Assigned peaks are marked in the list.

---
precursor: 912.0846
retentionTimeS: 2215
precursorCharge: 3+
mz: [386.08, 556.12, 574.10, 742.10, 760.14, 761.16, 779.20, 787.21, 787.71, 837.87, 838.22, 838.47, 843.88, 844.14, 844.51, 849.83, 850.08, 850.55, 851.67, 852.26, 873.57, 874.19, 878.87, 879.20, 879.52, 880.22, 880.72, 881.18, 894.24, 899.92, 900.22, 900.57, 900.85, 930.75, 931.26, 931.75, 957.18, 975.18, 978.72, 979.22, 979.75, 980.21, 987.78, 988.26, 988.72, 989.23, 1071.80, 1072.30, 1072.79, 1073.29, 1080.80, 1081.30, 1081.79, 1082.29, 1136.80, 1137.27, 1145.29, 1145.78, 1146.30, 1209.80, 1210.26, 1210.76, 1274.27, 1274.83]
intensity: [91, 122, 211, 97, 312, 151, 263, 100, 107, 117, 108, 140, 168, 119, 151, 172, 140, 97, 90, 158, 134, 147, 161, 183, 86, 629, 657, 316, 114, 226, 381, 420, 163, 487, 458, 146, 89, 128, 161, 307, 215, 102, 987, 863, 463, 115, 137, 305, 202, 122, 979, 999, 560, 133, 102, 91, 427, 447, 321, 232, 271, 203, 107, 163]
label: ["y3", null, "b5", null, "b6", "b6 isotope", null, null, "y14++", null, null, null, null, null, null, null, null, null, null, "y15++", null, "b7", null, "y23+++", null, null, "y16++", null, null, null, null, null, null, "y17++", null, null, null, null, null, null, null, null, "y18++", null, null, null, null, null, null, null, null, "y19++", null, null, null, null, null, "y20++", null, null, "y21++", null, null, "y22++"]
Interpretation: VSEEEWNTGETYTCVVAHEALPNR - fairly high
PTMs: none
Molecular formula: C117H176N32O42S
Intensity explained: 32%
Bonds covered: 11 of 23
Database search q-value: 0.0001
Taxon: Homo sapiens
Order not shown by the fragments: T11-L21, P22-R24

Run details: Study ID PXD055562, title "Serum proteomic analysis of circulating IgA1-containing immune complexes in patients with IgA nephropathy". The biological source of the sample is Homo sapiens. The digestion used trypsin. MS/MS on LTQ Orbitrap Velos, fragmentation by CID. Fragment tolerance: 0.5 m/z.